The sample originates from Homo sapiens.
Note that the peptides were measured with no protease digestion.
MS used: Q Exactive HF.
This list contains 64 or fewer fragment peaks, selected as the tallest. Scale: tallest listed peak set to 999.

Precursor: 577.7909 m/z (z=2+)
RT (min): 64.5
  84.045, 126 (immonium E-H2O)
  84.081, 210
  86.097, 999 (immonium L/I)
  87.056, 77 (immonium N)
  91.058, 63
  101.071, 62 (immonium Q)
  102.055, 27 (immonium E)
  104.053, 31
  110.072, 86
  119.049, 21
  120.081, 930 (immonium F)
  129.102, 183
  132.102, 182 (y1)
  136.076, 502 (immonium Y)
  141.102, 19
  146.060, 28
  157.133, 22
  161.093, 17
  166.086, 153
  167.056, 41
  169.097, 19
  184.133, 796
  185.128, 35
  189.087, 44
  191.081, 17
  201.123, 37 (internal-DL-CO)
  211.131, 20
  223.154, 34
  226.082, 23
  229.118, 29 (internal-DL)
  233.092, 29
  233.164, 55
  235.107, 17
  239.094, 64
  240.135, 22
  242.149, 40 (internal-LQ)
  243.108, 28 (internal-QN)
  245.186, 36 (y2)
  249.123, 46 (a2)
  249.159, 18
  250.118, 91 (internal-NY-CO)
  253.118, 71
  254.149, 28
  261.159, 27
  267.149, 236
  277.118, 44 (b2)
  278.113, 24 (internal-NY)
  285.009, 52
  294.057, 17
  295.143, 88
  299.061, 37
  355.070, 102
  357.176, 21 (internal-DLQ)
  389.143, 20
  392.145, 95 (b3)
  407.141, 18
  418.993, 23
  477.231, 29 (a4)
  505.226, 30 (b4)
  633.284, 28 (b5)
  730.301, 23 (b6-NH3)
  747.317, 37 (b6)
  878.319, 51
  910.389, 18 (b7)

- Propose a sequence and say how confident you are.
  {"FEDLQNYIL": "95%"}